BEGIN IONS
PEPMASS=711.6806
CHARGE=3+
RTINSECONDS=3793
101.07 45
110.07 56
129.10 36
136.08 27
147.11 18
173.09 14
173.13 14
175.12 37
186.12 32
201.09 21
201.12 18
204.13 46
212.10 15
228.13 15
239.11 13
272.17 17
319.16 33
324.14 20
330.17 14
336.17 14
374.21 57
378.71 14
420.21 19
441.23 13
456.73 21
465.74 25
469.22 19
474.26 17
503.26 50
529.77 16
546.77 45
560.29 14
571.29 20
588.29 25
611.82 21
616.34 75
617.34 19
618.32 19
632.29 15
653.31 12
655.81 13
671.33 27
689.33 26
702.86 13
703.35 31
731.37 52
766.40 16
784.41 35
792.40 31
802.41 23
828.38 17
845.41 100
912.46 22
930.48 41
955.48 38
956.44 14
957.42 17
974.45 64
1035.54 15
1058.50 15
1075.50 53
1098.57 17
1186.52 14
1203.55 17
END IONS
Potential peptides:
* EAIHHTLQQTENDLEAQR (confidence 99%)
Modifications: none
Molecular formula: C88H141N29O33
Calculated monoisotopic mass: 2132.0247 Da
Bond coverage: 13 of 17
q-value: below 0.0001
Neutral mass: 2132.020 Da
Ion assignments:
y7: 845.41
y5: 616.34
y8: 974.45
y3: 374.21
imm H: 110.07
y9: 1075.50
y6: 731.37
y4: 503.26
imm Q: 101.07
b8: 930.48
y1: 175.12
b7-H2O: 784.41
b6-H2O: 671.33
b6: 689.33
b5: 588.29
b8 2+: 465.74
b7: 802.41
b8-H2O: 912.46
b2: 201.09
b8-H2O 2+: 456.73
b10-H2O 2+: 571.29
y8-NH3: 957.42
y10: 1203.55
y7-NH3: 828.38
b9 2+: 529.77
y10-NH3: 1186.52
a5: 560.29
a2: 173.09
y8-H2O: 956.44
b6-H2O 2+: 336.17
HT internal: 239.11

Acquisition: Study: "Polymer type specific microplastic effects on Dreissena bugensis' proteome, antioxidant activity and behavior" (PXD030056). Biological source: Dreissena rostriformis bugensis. Digestive gland lysed in urea/thiourea/CHAPS buffer, sonicated, reduced, alkylated and trypsin-digested in solution; nano-LC on PepMap C18 (50 cm) with 170 min gradient; Q Exactive HF-X data-dependent acquisition, top 15. Sample details: material: digestive gland. Cleavage enzyme: trypsin. The mass spectrometer was Q Exactive HF-X.